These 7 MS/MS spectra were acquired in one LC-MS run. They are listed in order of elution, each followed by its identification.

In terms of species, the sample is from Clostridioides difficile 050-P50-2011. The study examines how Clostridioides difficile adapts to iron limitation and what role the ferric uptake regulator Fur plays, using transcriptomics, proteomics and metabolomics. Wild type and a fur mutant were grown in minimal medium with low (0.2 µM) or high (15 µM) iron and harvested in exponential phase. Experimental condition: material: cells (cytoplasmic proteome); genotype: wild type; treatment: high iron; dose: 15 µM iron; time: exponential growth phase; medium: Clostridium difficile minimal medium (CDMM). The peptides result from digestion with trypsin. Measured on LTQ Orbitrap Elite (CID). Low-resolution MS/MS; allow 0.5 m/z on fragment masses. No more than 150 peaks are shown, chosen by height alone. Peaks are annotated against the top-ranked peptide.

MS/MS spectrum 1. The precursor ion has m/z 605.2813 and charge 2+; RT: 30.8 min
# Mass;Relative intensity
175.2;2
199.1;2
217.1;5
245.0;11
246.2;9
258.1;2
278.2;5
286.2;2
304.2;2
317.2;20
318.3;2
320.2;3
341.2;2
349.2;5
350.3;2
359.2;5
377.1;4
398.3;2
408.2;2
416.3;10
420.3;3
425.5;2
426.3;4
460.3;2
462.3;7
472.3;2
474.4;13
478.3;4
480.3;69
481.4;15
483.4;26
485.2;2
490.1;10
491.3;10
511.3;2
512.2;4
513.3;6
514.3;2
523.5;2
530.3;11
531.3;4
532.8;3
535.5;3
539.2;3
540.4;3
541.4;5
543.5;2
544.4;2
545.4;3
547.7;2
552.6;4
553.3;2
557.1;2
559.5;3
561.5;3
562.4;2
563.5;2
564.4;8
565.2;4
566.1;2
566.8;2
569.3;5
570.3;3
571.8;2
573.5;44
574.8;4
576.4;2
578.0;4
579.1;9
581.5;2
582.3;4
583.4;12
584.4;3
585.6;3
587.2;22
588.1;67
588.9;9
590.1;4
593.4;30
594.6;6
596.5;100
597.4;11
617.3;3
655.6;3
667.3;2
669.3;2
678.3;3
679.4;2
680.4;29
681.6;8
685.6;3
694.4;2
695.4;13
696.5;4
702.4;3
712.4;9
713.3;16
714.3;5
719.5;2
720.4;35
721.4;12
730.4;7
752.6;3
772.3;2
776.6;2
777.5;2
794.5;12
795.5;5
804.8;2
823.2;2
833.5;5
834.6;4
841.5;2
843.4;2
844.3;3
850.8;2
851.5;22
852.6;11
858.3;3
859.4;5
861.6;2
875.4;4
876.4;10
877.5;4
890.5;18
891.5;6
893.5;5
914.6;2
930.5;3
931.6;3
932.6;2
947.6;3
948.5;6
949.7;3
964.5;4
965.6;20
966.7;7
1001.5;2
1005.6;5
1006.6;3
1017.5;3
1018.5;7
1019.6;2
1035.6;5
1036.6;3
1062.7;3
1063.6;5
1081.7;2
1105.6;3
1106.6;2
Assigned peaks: a2 = 217.1, b2 = 245.0, y3 = 317.2, b3 = 359.2, b4 = 416.3, y4-H2O = 462.3, y9-H2O²⁺ = 474.4, y4 = 480.3, y4+i = 481.4, y9²⁺ = 483.4, b5-H2O = 512.2, b5-NH3 = 513.3, b5-NH3+i = 514.3, b5 = 530.3, b5+i = 531.3, y5 = 593.4, y5+i = 594.6, precursor-H2O²⁺ = 596.5, b6 = 617.3, y6 = 680.4, y6+i = 681.6, b7-H2O = 712.4, b7-NH3 = 713.3, b7-NH3+i = 714.3, b7 = 730.4, y7 = 794.5, y7+i = 795.5, y8-H2O = 833.5, y8 = 851.5, y8+i = 852.6, b8-H2O = 875.4, b8-NH3 = 876.4, b8-NH3+i = 877.5, b8 = 893.5, y9-NH3 = 948.5, y9-NH3+i = 949.7, b9 = 964.5, y9 = 965.6, y9+i = 966.7, b10-H2O = 1017.5, b10-NH3 = 1018.5, b10-NH3+i = 1019.6, b10 = 1035.6, b10+i = 1036.6
Peptide call: DENGNSIYAAR
Confidence in the match: 99%

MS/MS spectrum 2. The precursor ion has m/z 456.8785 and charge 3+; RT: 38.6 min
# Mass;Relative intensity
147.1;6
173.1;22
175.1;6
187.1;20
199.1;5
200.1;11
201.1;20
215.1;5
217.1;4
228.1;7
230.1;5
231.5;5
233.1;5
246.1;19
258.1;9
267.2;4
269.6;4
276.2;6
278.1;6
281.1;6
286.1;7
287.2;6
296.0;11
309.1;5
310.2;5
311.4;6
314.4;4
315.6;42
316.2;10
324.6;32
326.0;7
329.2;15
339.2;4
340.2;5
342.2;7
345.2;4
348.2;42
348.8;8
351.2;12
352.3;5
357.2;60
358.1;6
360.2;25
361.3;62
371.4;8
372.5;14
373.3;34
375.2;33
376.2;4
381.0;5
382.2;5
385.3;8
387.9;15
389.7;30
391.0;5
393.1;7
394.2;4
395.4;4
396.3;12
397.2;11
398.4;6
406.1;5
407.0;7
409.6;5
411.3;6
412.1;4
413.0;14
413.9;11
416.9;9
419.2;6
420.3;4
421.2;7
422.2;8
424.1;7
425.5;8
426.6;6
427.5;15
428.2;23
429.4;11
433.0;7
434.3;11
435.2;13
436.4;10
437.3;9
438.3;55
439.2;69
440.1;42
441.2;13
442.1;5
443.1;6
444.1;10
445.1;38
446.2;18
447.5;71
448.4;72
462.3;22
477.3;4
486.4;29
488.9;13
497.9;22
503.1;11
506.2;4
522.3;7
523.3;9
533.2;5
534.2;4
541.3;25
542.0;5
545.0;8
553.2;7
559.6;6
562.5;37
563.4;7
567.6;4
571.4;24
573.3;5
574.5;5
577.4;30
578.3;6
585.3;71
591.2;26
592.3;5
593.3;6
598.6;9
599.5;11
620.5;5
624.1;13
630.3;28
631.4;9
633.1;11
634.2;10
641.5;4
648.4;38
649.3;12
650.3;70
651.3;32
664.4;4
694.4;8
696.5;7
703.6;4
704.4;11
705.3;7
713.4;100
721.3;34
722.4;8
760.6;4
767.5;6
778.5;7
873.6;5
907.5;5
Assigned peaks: y1 = 175.1, a2 = 200.1, y2 = 246.1, y6²⁺ = 324.6, y7²⁺ = 360.2, b7²⁺ = 361.3, y3 or b3 = 375.2, b8²⁺ = 389.7, b4-H2O = 428.2, y4 = 462.3, b10-H2O²⁺ or y10-H2O²⁺ = 488.9, y10²⁺ or b10²⁺ = 497.9, b5 = 503.1, b11²⁺ = 562.5, y11²⁺ = 571.4, y5-H2O = 573.3, y5 = 591.2, y5+i = 592.3, y6 = 648.4, y6+i = 649.3, b6 = 650.3, b6+i = 651.3, b7 = 721.3, b7+i = 722.4, b9 = 907.5
Peptide call: NLM[Oxidation]AGFAGESEAR
Confidence in the match: 99%

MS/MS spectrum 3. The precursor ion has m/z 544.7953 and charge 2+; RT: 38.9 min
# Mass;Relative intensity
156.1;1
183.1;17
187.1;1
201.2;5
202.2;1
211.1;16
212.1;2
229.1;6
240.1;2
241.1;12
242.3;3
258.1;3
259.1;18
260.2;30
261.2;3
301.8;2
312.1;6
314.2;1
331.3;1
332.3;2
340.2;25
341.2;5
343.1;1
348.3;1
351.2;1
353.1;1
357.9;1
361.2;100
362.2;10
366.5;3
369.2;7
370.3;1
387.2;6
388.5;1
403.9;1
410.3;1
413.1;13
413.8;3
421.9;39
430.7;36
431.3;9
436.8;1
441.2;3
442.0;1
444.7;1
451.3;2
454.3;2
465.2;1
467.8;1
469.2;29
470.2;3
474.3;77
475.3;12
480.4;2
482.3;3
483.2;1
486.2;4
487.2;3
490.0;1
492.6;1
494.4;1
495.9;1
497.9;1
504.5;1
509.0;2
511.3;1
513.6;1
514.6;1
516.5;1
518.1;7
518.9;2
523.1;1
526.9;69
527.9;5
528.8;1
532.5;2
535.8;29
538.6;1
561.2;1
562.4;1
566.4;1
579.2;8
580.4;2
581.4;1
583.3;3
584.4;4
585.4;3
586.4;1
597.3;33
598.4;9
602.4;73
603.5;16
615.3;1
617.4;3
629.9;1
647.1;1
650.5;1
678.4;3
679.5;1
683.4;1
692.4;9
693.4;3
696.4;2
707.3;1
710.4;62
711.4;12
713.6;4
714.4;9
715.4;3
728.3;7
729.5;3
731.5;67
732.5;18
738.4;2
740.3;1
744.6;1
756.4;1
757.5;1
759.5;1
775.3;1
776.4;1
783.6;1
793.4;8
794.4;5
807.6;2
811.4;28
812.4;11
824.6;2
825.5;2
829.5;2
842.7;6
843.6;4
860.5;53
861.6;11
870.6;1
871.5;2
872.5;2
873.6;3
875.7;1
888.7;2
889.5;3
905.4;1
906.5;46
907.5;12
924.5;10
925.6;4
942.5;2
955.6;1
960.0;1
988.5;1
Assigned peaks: a2 = 201.2, b2-H2O = 211.1, b2 = 229.1, y2 = 260.2, b3-H2O = 340.2, y3 = 361.2, y3+i = 362.2, y7-H2O²⁺ = 421.9, y7²⁺ = 430.7, b4-H2O = 469.2, b4-H2O+i = 470.2, y4 = 474.3, y4+i = 475.3, precursor-H2O²⁺ = 535.8, y5-H2O = 584.4, b5-H2O = 597.3, b5-H2O+i = 598.4, y5 = 602.4, y5+i = 603.5, b6-H2O = 710.4, y6-NH3 = 714.4, y6-NH3+i = 715.4, b6 = 728.3, y6 = 731.5, y6+i = 732.5, b7-H2O = 811.4, b7 = 829.5, y7 = 860.5, y7+i = 861.6, b8-H2O = 924.5
Peptide call: EVEEQLTIK
Confidence in the match: 99%

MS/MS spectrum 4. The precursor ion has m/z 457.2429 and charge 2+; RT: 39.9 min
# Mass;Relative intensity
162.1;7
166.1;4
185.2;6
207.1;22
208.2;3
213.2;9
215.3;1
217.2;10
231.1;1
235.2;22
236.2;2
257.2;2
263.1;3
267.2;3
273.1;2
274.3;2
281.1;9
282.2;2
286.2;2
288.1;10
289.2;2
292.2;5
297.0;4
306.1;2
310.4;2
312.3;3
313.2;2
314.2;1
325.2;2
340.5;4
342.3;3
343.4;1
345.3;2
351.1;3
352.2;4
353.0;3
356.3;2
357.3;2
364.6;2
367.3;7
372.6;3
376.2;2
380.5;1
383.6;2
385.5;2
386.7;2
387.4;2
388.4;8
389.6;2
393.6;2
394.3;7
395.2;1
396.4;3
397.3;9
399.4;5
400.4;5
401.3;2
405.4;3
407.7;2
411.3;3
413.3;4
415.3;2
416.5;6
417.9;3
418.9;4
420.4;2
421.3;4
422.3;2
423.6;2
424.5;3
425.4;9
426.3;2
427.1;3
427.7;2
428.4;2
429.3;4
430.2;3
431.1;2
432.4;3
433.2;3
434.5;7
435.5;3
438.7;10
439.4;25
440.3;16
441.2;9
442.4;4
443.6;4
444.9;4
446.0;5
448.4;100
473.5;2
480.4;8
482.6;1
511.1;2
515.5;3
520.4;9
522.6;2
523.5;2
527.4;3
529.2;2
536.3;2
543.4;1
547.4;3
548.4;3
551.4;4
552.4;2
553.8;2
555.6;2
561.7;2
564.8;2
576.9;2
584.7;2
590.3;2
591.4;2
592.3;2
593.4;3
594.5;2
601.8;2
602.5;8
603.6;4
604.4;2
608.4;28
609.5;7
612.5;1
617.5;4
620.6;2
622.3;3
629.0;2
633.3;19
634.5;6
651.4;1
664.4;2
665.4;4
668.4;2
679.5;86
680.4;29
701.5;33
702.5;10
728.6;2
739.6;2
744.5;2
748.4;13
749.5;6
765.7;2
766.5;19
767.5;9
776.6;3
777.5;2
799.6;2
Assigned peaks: a2 = 207.1, b2-H2O = 217.2, b2 = 235.2, b3-H2O = 288.1, y3 = 367.3, precursor-H2O²⁺ = 448.4, y4 = 480.4, b6 = 547.4, y5 = 551.4, y6 = 608.4, y6+i = 609.5, y7 = 679.5, y7+i = 680.4, y8-H2O = 748.4, y8 = 766.5
Peptide call: FSAGAIGYK
Confidence in the match: 99%

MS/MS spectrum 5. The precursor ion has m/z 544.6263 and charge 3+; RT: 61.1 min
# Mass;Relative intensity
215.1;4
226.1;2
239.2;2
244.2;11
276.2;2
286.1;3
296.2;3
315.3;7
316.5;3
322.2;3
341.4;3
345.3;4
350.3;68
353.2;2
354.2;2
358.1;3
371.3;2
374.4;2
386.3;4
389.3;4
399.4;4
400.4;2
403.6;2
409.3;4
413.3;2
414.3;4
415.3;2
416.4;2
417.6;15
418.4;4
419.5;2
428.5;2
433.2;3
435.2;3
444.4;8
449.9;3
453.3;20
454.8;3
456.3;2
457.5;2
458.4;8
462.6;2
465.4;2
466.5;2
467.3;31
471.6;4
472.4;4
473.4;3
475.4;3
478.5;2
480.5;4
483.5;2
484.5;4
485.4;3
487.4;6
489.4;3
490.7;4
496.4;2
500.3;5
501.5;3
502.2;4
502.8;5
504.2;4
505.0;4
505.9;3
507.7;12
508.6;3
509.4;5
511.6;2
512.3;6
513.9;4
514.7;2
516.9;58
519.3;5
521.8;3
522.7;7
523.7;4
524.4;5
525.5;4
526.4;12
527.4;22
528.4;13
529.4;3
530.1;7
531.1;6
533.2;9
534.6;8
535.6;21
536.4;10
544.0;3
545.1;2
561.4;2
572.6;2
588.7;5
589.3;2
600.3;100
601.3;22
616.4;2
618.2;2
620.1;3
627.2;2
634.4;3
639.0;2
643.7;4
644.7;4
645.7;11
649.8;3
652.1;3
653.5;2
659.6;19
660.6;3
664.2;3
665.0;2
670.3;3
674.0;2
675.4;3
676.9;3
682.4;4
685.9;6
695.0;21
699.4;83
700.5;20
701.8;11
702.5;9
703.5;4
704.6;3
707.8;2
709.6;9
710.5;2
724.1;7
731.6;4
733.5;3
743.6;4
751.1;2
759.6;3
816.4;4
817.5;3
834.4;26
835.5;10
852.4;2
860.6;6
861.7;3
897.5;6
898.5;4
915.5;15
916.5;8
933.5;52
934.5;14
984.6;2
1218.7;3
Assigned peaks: b2 = 215.1, y2 = 244.2, y3 = 315.3, y7²⁺ = 350.3, y4 = 414.3, b8²⁺ = 417.6, b9²⁺ = 467.3, b10-H2O²⁺ = 507.7, b10²⁺ = 516.9, y5-NH3 = 526.4, y6 = 600.3, y6+i = 601.3, b13²⁺ = 659.6, b14²⁺ = 695.0, y7 = 699.4, y7+i = 700.5, y14²⁺ = 709.6, b8 = 834.4, b8+i = 835.5, b9-H2O = 915.5, b9-H2O+i = 916.5, b9 = 933.5, b9+i = 934.5, b12 = 1218.7
Peptide call: ITVSFNDGVVGEVAPK
Confidence in the match: 99%

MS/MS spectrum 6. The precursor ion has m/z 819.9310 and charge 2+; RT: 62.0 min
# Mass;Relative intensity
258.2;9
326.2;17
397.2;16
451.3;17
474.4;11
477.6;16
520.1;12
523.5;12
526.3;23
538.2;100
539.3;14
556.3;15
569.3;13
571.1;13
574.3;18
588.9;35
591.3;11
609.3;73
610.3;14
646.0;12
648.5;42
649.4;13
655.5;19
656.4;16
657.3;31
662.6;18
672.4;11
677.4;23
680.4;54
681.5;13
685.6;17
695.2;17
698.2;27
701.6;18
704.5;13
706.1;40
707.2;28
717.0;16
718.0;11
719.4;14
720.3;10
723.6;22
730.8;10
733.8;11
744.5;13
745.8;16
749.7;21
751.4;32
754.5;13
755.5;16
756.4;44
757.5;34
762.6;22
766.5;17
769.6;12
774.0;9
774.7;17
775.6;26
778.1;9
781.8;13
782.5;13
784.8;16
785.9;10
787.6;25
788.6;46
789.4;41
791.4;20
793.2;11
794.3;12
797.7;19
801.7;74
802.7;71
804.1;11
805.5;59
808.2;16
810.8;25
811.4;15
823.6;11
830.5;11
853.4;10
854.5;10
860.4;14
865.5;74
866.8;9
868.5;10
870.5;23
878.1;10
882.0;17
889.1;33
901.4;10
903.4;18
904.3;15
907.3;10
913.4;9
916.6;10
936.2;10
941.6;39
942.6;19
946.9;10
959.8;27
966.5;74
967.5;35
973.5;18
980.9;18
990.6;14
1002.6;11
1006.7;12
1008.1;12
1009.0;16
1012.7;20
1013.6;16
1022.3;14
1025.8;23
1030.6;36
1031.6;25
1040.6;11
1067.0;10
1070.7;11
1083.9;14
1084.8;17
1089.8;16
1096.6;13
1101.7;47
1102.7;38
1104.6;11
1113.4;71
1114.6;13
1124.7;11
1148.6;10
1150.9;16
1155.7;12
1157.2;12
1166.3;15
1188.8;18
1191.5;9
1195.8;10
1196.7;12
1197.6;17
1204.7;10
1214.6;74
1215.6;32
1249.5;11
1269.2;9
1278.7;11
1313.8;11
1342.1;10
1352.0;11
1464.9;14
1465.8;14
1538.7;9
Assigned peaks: b3 = 326.2, y3 = 451.3, b5 = 526.3, y4 = 538.2, y4+i = 539.3, y5-H2O = 591.3, y5 = 609.3, y5+i = 610.3, b6-H2O = 655.5, y12²⁺ = 657.3, y6 = 680.4, y6+i = 681.5, y7 = 751.4, y8 = 865.5, b8-H2O = 870.5, b9-H2O = 941.6, y9 = 966.5, y9+i = 967.5, b10 = 1030.6, b10+i = 1031.6, b11 = 1101.7, b11+i = 1102.7, y10 = 1113.4, y10+i = 1114.6, b12 = 1188.8, y11 = 1214.6, y11+i = 1215.6, y12 = 1313.8
Peptide call: LLVVTFTNAAASEM[Oxidation]R
Confidence in the match: 99%

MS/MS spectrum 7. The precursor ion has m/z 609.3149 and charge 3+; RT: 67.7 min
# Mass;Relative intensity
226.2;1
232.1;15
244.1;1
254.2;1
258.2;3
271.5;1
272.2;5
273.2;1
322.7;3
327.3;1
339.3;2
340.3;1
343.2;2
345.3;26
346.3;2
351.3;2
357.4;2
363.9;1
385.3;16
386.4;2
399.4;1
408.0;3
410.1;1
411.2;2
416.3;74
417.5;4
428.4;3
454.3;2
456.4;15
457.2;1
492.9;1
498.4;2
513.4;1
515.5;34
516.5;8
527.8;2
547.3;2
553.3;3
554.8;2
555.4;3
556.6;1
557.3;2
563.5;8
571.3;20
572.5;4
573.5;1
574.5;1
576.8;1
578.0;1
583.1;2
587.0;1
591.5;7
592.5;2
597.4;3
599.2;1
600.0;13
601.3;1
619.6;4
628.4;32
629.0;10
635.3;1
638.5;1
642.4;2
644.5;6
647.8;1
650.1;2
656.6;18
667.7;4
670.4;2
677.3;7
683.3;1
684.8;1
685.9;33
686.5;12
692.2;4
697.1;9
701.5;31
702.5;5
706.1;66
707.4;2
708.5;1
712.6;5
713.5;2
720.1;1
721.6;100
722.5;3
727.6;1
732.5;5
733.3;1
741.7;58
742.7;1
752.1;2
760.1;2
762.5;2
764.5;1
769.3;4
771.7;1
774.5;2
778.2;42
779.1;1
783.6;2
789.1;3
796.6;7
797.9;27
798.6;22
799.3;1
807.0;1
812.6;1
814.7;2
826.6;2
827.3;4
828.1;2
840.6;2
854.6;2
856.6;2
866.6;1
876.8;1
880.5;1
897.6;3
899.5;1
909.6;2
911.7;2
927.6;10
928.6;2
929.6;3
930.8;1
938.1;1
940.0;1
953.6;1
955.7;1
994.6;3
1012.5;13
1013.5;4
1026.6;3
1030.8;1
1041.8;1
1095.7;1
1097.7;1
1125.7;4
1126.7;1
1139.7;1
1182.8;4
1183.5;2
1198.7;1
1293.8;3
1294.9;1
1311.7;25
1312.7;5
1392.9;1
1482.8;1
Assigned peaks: y2 = 232.1, y5²⁺ = 258.2, b3 = 272.2, y3 = 345.3, b4 = 385.3, b4+i = 386.4, y8²⁺ = 408.0, y4 = 416.3, y4+i = 417.5, b5 = 456.4, b5+i = 457.2, y5 = 515.5, y5+i = 516.5, b6-H2O = 553.3, b12²⁺ = 563.5, b6 = 571.3, b6+i = 572.5, y12²⁺ = 600.0, b7 or y13²⁺ = 628.4, y6 = 644.5, b14²⁺ = 656.6, y14²⁺ = 685.9, b15-H2O²⁺ = 697.1, y7 = 701.5, y7+i = 702.5, b15²⁺ = 706.1, y15²⁺ = 721.6, b16-H2O²⁺ = 732.5, b16²⁺ = 741.7, y16²⁺ = 778.2, b17-H2O²⁺ = 789.1, b17²⁺ = 797.9, b10 = 897.6, y9 = 929.6, y9+i = 930.8, b11-H2O = 994.6, b11 = 1012.5, b11+i = 1013.5, b12 = 1125.7, b12+i = 1126.7, b13 = 1182.8, b14 = 1311.7, b14+i = 1312.7
Peptide call: GDVIADGPATDLGEVALGR
Confidence in the match: 99%